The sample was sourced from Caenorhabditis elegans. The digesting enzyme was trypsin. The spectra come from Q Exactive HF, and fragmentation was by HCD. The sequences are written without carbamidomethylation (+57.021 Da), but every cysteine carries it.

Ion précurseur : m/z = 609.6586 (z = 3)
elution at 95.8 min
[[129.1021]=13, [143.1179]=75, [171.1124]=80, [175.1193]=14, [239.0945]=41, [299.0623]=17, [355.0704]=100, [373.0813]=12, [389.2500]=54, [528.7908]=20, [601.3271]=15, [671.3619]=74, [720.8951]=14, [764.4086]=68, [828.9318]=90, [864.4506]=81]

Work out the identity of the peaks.
175.12 → y1 +R
389.25 → y3 +LT
601.33 → y5 +PD
528.79 → y9++
671.36 → y12++ +GID
720.90 → y13++ +V
764.41 → y14++ +S
828.93 → y15++ +E
864.45 → y16++ +A
171.11 → b2 +VA
143.12 → a2

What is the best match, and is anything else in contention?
{"VAESVGIDRGEIPDLTR": "almost certain"}

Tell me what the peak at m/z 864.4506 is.
m/z 864.4506 represents y16++, namely the last 16 residues (AESVGIDRGEIPDLTR), charge 2+.

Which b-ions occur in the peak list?
b2.